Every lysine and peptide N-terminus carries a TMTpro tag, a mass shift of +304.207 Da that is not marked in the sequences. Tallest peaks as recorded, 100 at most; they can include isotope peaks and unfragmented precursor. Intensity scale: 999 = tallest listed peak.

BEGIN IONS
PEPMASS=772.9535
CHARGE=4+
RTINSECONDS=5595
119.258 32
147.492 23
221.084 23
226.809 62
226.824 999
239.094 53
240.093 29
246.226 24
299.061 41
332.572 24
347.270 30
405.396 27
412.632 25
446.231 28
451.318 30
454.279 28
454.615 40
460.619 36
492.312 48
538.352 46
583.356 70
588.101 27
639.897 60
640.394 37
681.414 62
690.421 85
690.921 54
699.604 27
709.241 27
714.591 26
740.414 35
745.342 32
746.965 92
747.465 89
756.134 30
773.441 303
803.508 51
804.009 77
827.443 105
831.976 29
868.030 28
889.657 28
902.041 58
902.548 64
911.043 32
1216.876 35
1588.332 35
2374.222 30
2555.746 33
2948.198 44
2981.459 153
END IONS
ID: GEKEIITLIQSIQSISSDSK
Estimated confidence: 0.99
Close rivals: none
PTMs: only the fixed ones; Theoretical neutral mass: 3087.7849 Da; Mass error: +0.0 ppm; Protein match: Mcp protein (mcp, Q6MPC5); Location: 298-317; Residues whose order the peaks leave open: G1-I5, Q10-S11, I12-I15, S17-D18
Peak identities:
451.318  y1
538.352  y2
583.356  b5++
639.897  b6++
640.394  b6++ 13C
681.414  b7-H2O++
690.421  b7++
690.921  b7++ 13C
740.414  y4
746.965  b8++
747.465  b8++ 13C
803.508  b9++
804.009  b9++ 13C
827.443  y5
902.041  b11-H2O++
902.548  b11-H2O++ 13C
911.043  b11++

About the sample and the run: Sample from Bdellovibrio bacteriovorus HD100. Sample conditions: strain: HD100 and K-12 MG1655; material: cell pellet; genotype: wild type; medium: Ca/HEPES buffer. The peptides result from digestion with trypsin. Spectra were acquired on Orbitrap Fusion Lumos.